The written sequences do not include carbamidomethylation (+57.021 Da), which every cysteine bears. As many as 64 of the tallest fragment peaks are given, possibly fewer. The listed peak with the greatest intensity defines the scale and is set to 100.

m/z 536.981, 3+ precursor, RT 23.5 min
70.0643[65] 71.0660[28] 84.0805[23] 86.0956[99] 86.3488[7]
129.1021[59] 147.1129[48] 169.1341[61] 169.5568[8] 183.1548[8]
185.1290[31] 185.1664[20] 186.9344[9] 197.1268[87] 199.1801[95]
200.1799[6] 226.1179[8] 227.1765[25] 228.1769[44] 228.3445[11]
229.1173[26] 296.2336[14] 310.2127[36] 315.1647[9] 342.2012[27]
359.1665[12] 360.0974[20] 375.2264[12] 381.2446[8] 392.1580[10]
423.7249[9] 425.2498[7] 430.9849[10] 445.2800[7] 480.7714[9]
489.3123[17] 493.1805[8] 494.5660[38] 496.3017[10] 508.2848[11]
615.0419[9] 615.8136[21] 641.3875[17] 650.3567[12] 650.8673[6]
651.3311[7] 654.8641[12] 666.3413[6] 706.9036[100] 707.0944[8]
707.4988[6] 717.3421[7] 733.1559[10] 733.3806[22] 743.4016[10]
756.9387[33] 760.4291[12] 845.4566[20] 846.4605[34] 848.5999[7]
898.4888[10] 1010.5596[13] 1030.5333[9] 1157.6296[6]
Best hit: PVLAAFLHGISNNKK - near certain
Modified residues: none | Order not shown by the fragments: P1-V2, L7-H8, G9-K14
Peak annotations: y1 = 147.1129, y7 = 760.4291, y9 = 1010.5596, y10 = 1157.6296, y12^2 = 650.3567, y13^2 = 706.9036, b2 = 197.1268, b3 = 310.2127, b4 = 381.2446, b8^2 = 425.2498, y1-18 = 129.1021, y7-17 = 743.4016, a2 = 169.1341, int(ISN) = 315.1647, imm P = 70.0643, imm K-17 = 84.0805, imm L/I = 86.0956

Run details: Digested with trypsin. The peptide ions were fragmented by CID.